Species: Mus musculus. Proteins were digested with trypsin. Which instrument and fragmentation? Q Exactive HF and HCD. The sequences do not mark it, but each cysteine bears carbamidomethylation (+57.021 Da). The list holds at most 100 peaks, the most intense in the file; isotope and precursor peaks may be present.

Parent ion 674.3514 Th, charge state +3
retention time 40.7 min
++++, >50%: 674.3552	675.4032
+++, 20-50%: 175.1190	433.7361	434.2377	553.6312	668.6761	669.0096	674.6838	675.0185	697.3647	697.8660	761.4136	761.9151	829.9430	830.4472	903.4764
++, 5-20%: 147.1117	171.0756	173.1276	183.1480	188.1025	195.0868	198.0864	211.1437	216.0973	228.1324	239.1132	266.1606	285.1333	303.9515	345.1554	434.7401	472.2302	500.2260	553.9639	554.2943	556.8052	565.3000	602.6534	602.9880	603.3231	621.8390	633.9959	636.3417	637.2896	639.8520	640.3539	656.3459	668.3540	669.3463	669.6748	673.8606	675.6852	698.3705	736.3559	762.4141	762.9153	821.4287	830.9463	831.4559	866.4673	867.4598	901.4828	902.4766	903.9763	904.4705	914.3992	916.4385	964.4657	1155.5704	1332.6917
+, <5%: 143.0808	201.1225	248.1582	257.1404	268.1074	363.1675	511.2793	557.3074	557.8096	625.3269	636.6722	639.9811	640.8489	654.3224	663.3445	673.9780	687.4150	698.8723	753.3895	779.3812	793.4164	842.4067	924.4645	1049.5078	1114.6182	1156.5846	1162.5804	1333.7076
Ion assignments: 175.1190 is y1 | 188.1025 is a2 | 198.0864 is b2-H2O | 216.0973 is b2 | 257.1404 is internal FH-CO | 266.1606 is internal HK | 285.1333 is internal FH | 345.1554 is b3-H2O | 363.1675 is b3 | 433.7361 is y6++ | 434.2377 is y6++ isotope | 434.7401 is y6++ 2nd isotope | 472.2302 is a4 | 500.2260 is b4 | 553.6312 is y13+++ | 553.9639 is y13+++ isotope | 554.2943 is y13+++ 2nd isotope | 602.6534 is y14+++ | 602.9880 is y14+++ isotope | 603.3231 is y14+++ 2nd isotope | 637.2896 is y4-NH3 | 639.8520 is y10++ | 640.3539 is y10++ isotope | 654.3224 is y4 | 668.3540 is parent-H2O+++ | 668.6761 is parent-NH3+++ | 669.0096 is parent-NH3+++ isotope | 669.3463 is parent-NH3+++ 2nd isotope | 669.6748 is parent-NH3+++ 3rd isotope | 674.3552 is parent+++ | 674.6838 is parent+++ isotope | 675.0185 is parent+++ 2nd isotope | 697.3647 is y11++ | 697.8660 is y11++ isotope | 698.3705 is y11++ 2nd isotope | 698.8723 is y11++ 3rd isotope | 736.3559 is y5-NH3 | 753.3895 is y5 | 761.4136 is y12++ | 761.9151 is y12++ isotope | 762.4141 is y12++ 2nd isotope | 762.9153 is y12++ 3rd isotope | 821.4287 is y13-NH3++ | 829.9430 is y13++ | 830.4472 is y13++ isotope | 830.9463 is y13++ 2nd isotope | 842.4067 is b7 | 866.4673 is y6 | 903.4764 is y14++ | 903.9763 is y14++ isotope | 904.4705 is y14++ 2nd isotope | 924.4645 is b8-NH3 | 964.4657 is y7-NH3 | 1155.5704 is b10
Best hit: NTFHKDVVVDLVCYRR
Match confidence: 0.99
Next best: n/a
Precursor error: +0.5 ppm | Share of listed intensity explained: 75% | Bonds covered: 10 of 15 | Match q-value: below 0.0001 | Protein match: 2-oxoglutarate dehydrogenase complex component E1 (Ogdh, Q60597) | Position in protein: 495-510 | Protein's organism: Mus musculus | Neutral mass: 2020.032 Da | Order not fixed by the main ion series: N1-T2, V8-D10, C13-R15